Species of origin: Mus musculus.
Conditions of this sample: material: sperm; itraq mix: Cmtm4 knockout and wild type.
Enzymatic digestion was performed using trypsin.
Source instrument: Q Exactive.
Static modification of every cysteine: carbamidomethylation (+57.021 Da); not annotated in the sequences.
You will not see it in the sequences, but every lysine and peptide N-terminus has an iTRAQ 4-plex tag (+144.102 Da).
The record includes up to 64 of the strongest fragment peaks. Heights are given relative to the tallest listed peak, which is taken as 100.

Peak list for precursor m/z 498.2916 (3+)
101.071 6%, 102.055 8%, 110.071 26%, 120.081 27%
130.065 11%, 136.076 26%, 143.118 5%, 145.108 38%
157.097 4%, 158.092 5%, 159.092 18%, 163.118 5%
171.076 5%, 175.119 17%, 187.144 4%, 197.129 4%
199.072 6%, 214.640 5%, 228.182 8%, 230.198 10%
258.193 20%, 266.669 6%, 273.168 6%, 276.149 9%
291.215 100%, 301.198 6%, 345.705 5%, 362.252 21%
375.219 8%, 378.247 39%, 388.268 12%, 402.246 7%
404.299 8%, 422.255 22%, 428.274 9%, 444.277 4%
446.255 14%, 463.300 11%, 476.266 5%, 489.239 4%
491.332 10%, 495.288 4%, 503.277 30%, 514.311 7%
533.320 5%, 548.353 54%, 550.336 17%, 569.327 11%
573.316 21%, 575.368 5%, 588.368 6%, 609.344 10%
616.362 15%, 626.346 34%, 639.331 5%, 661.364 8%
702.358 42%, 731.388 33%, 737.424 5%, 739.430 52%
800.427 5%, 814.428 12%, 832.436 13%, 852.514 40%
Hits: {"MVAGLDTIGLSK": 0.99}
Modified residues: only the fixed ones
Formula: C60[13C]6H117N15[15N]2O19S
Calculated monoisotopic mass: 1491.8574 Da
Mass error: -3.0 ppm
Bond coverage: 11 of 11
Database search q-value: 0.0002
Source protein: Leucine-rich PPR motif-containing protein, mitochondrial (Lrpprc, Q6PB66)
Species: Mus musculus
Neutral mass: 1491.853 Da
Order taken from the database: none
Identified fragments: 145.108 tag ion; 276.149 b1; 291.215 y1; 375.219 b2; 378.247 y2; 446.255 b3; 491.332 y3; 503.277 b4; 548.353 y4; 588.368 a5; 616.362 b5; 731.388 b6; 814.428 b7-H2O; 832.436 b7